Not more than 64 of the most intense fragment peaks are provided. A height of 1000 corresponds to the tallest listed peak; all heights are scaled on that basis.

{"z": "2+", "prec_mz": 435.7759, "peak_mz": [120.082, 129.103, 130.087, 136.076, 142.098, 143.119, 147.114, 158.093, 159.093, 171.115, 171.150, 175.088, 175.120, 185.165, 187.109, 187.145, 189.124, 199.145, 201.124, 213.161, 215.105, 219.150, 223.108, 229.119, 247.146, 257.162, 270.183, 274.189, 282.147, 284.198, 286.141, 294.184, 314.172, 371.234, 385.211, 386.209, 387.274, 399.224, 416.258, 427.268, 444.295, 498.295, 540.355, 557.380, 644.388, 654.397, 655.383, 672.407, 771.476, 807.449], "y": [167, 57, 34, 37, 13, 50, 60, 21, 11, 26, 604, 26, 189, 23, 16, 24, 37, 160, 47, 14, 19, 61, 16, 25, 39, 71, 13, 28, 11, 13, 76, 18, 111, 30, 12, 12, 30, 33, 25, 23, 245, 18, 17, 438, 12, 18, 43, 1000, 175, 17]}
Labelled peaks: 175.120: y1 +R, 274.189: y2 +V, 387.274: y3 +I, 444.295: y4 +G, 557.380: y5 +L, 672.407: y6 +D, 771.476: y7 +V, 199.145: b2 +VV, 314.172: b3 +D, 158.093: y1-NH3, 257.162: y2-NH3, 540.355: y5-NH3, 654.397: y6-H2O, 655.383: y6-NH3, 171.150: a2, 143.119: int(LG-CO), 171.115: int(LG), 185.165: int(IV-CO), 187.109: int(VD-CO), 201.124: int(DL-CO), 213.161: int(IV), 215.105: int(VD), 229.119: int(DL), 270.183: int(GIV), 284.198: int(LGI), 286.141: int(DLG), 385.211: int(VDLG), 399.224: int(DLGI)
Likeliest peptide: VVDLGIVR, probability 0.99
Calculated monoisotopic mass: 869.5335 Da; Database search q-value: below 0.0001; Neutral mass: 869.537 Da; Stretches of unproven order: none

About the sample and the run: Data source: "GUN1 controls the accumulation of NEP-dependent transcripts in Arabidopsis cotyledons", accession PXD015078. Biological source: Arabidopsis thaliana. The sample: strain: Col-0; genotype: wild type; material: seedlings (cotyledons); treatment: none (no lincomycin); time: 6 days after sowing; extract: soluble protein fraction. Digestion of the proteins employed trypsin. Note that the instrument was Q Exactive.